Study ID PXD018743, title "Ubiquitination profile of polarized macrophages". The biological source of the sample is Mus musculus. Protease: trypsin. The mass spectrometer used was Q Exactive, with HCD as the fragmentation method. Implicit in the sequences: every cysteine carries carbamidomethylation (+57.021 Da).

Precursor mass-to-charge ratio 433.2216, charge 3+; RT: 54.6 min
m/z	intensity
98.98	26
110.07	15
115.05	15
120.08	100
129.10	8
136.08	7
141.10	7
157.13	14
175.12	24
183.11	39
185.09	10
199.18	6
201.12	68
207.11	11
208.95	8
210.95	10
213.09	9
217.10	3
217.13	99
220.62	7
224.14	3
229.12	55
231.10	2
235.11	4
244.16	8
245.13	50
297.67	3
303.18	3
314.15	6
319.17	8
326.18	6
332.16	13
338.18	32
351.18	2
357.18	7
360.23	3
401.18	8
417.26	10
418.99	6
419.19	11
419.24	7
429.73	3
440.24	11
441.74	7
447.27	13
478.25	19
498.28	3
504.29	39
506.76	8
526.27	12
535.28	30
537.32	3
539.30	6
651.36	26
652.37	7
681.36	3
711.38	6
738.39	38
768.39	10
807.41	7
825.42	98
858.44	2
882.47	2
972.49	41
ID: LDPFSSFSK[GG]R (0.99)
PTMs: a diglycine remnant of ubiquitin on K9; Elemental formula: C58H88N16O18; Theoretical neutral mass: 1296.6462 Da; Precursor error: -2.5 ppm; Intensity explained: 68%; Source protein: Protein CASP (Cux1, P70403); Position in protein: 579-588; Precursor neutral mass: 1296.643 Da; Residues whose order the peaks leave open: L1-D2
Fragment matches: imm. F (120.08), int PF-CO (217.13), y6 (825.42), a2 (201.12), b2 (229.12), int PF (245.13), y7 (972.49), y3 (504.29), y5 (738.39), y8^2 (535.28), y4 (651.36), y1 (175.12), int PFS (332.16), y8-H2O^2 (526.27), int PFSS (419.19), int FS-CO (207.11), y2 (417.26), int DP-CO (185.09), int DP (213.09), y6-H2O (807.41), y8^3 (357.18), int PFS-H2O (314.15), y4^2 (326.18), int FS (235.11)